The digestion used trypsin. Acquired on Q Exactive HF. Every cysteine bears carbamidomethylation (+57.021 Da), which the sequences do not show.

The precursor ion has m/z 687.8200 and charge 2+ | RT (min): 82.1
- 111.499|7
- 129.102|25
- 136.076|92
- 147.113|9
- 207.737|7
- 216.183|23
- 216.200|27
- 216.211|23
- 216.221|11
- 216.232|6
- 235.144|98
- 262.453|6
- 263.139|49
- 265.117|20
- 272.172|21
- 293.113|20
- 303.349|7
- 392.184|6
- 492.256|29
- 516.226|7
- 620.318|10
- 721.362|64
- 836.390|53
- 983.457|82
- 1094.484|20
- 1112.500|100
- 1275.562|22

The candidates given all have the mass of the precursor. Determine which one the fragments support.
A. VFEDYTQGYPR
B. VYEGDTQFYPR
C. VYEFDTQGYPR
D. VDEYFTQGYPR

The answer is C, VYEFDTQGYPR. b and y ion matches: 5 for A, 6 for B, 10 for C and 5 for D.

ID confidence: confident, 99%
Assignments:
ion	m/z
y2	272.172
y4	492.256
y5	620.318
y6	721.362
y7	836.390
y8	983.457
y9	1112.500
y10	1275.562
b2	263.139
b3	392.184
y9-H2O	1094.484
a2	235.144
internal YE-CO	265.117
internal YE	293.113
immonium Y	136.076